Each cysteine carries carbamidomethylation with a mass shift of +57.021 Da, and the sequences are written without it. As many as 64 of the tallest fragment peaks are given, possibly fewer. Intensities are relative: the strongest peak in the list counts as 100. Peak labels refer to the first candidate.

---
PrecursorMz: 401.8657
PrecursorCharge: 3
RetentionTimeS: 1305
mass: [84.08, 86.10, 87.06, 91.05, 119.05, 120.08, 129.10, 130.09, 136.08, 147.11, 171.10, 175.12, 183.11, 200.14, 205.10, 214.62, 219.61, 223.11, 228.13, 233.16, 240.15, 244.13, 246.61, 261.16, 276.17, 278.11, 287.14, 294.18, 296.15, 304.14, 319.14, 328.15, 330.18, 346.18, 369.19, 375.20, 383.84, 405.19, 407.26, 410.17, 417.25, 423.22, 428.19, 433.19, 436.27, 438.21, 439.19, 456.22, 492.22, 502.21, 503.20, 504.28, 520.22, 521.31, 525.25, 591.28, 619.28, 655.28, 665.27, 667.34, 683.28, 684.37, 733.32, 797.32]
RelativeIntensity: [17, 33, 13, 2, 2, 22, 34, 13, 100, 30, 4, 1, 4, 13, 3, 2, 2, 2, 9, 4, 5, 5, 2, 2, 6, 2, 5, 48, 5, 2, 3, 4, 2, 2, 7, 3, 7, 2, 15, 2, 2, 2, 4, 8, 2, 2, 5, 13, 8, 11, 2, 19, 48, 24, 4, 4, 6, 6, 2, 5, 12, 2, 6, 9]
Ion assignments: 147.11 = y(1) +K; 294.18 = y(2) +F; 407.26 = y(3) +I; 521.31 = y(4) +N; 261.16 = y(4)++; 684.37 = y(5) +Y; 304.14 = b(2) +M(+15.99)R; 433.19 = b(3) +E; 520.22 = b(4) +S; 683.28 = b(5) +Y; 797.32 = b(6) +N; 129.10 = y(1)-H2O; 130.09 = y(1)-NH3; 276.17 = y(2)-H2O; 504.28 = y(4)-NH3; 667.34 = y(5)-NH3; 240.15 = b(2)-CH4SO; 369.19 = b(3)-CH4SO; 456.22 = b(4)-CH4SO; 502.21 = b(4)-H2O; 619.28 = b(5)-CH4SO; 665.27 = b(5)-H2O; 405.19 = a(3); 492.22 = a(4); 200.14 = int NI-CO; 228.13 = int NI; 278.11 = int YN; 375.20 = int NIF; 84.08 = immonium K-NH3; 86.10 = immonium L/I; 87.06 = immonium N; 120.08 = immonium F; 136.08 = immonium Y
Possible identities:
#1 M(+15.99)RESYNIFK	almost certain
Matched intensity: 84% | Bond coverage: 7 of 8 | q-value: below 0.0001 | From protein: Clustered mitochondria protein homolog (CLU1, A0A8S8ZTN5) | Protein positions: 1087-1095 | Taxon: Sordaria macrospora | Order taken from the database: M1-R2

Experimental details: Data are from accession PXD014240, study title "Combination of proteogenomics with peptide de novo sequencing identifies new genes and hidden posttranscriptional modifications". The specimen is from Sordaria macrospora. Recorded for this sample: strain: R19027 (wild type); genotype: wild type; genome: PRJNA391581; material: mycelium; time: 7 days; medium: BMM liquid medium; method: trypsin digestion, pH 8. The digesting enzyme was trypsin.